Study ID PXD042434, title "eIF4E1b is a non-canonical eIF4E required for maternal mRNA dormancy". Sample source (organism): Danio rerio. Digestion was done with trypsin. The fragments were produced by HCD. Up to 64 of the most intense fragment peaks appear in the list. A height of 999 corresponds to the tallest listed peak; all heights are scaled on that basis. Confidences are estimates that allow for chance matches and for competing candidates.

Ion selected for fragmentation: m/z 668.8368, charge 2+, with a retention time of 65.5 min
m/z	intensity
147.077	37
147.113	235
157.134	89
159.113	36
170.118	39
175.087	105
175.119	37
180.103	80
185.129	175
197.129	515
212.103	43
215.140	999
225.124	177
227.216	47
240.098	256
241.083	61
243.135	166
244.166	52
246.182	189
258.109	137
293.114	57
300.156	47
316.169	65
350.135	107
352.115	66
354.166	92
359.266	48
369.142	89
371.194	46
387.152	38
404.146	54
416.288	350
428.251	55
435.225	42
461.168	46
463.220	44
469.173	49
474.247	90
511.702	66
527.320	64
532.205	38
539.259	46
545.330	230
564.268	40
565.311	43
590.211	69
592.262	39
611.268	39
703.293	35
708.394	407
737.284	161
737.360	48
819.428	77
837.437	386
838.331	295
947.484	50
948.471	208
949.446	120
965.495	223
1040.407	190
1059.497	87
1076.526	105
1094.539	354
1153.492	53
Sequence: EIEQEYEGLVK [99%]
PTMs: none
Elemental formula: C59H93N13O22
Mass error: +2.4 ppm
Bonds covered: 9 of 10
From protein: Unconventional myosin-VI (myo6b, A0A8M1N1X8)
Neutral mass: 1335.659 Da
Order not shown by the fragments: E1-I2
Annotated peaks: 147.113 -> y1 | 215.140 -> a2 | 225.124 -> b2-H2O | 240.098 -> EQ-H2O internal | 243.135 -> b2 | 246.182 -> y2 | 258.109 -> EQ internal | 293.114 -> EY internal | 300.156 -> EGL internal | 350.135 -> YEG internal | 354.166 -> b3-H2O | 359.266 -> y3 | 369.142 -> EQE-H2O internal | 371.194 -> IEQ internal | 387.152 -> EQE internal | 416.288 -> y4 | 463.220 -> YEGL internal | 474.247 -> y8-H2O(2+) | 527.320 -> y5-H2O | 539.259 -> y9-NH3(2+) | 545.330 -> y5 | 611.268 -> b5-H2O | 708.394 -> y6 | 819.428 -> y7-H2O | 837.437 -> y7 | 947.484 -> y8-H2O | 948.471 -> y8-NH3 | 965.495 -> y8 | 1076.526 -> y9-H2O | 1094.539 -> y9